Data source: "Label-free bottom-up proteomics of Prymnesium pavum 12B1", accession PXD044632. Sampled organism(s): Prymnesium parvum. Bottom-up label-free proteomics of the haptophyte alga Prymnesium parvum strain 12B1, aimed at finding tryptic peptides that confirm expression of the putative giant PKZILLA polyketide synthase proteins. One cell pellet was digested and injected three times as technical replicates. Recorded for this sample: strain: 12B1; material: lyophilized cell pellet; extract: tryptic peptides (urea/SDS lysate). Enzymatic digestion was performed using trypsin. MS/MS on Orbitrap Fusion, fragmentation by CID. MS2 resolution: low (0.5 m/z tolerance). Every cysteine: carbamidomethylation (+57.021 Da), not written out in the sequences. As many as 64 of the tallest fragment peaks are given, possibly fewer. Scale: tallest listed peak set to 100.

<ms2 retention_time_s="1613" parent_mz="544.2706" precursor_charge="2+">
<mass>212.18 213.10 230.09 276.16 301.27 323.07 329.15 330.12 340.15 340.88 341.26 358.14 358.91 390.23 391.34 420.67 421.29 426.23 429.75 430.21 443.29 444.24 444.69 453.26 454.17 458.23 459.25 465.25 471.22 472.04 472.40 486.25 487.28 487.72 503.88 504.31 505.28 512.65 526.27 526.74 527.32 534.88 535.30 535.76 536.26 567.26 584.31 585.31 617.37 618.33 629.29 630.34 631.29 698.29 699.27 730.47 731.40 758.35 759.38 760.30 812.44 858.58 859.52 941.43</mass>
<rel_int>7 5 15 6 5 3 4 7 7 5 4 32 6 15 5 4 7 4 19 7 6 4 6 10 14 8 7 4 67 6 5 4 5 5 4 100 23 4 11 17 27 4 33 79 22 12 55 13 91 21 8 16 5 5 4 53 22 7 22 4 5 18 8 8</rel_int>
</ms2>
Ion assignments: 276.16 -> y2, 390.23 -> y3, 504.31 -> y4, 617.37 -> y5, 730.47 -> y6, 858.58 -> y7, 429.75 -> y7²⁺, 230.09 -> b2, 358.14 -> b3, 471.22 -> b4, 584.31 -> b5, 698.29 -> b6, 812.44 -> b7, 941.43 -> b8, 486.25 -> y4-H2O, 212.18 -> b2-H2O, 340.15 -> b3-H2O, 453.26 -> b4-H2O, 454.17 -> b4-NH3, 567.26 -> b5-NH3, 330.12 -> a3, 443.29 -> a4, 535.76 -> parent-H2O²⁺, 391.34 -> y3 iso1, 472.04 -> b4 iso1, 505.28 -> y4 iso1, 585.31 -> b5 iso1, 618.33 -> y5 iso1, 731.40 -> y6 iso1, 859.52 -> y7 iso1
Proposed sequence: DNQLINNEK (99%)
Mods: none
Molecular formula: C44H74N14O18
Calculated monoisotopic mass: 1086.5306 Da
Precursor error: -3.6 ppm
Protein match: N-acylglucosamine 2-epimerase (AB1Y20_012223, A0AB34IQM0)
Residues: 399-407
Precursor neutral mass: 1086.527 Da